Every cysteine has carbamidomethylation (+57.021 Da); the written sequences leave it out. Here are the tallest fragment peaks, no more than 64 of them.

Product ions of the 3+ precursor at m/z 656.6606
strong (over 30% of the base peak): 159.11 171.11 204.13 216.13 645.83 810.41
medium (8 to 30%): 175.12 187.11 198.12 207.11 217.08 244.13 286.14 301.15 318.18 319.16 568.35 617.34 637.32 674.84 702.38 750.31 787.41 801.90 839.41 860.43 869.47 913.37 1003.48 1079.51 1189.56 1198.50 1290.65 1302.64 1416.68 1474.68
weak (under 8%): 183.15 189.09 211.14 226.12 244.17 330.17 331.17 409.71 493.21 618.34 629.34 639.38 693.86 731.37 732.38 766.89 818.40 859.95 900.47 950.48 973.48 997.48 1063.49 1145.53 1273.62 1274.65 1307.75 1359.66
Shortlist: not identified

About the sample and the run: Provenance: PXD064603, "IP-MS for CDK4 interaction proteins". The sample was prepared from Homo sapiens. Recorded for this sample: strain: HEK-293T; material: cells; genotype: Flag-CDK4 overexpression; treatment: anti-Flag immunoprecipitation; time: 48 h after transfection; extract: Flag M2-agarose pull-down, SDS-PAGE. Protease for the digest: trypsin. Acquisition details: instrument Orbitrap Fusion Lumos, fragmentation HCD.